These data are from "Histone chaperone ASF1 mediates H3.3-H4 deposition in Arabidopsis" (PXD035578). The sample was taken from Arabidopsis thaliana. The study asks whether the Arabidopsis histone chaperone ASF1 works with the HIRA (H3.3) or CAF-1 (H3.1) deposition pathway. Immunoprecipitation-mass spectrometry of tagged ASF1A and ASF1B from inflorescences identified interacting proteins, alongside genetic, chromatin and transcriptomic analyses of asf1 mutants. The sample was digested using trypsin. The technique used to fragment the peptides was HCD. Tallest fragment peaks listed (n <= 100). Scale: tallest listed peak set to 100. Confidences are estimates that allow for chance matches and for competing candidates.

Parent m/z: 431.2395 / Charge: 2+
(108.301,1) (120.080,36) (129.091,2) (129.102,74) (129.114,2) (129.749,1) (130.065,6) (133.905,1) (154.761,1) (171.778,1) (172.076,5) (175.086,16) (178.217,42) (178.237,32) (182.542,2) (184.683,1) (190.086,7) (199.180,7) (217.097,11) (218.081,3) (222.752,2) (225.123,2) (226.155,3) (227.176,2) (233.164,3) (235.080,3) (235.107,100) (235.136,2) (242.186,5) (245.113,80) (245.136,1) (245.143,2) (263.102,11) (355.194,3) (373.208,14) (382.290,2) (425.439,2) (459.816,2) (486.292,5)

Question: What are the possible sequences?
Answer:
- DFLLKPE: 90%

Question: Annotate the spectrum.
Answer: 120.080 (immonium F), 199.180 (internal LL-CO), 226.155 (internal KP), 227.176 (internal LL), 235.107 (a2), 235.136 (y4-NH3++), 242.186 (internal LK), 245.113 (y2), 263.102 (b2), 355.194 (y3-H2O), 373.208 (y3), 486.292 (y4)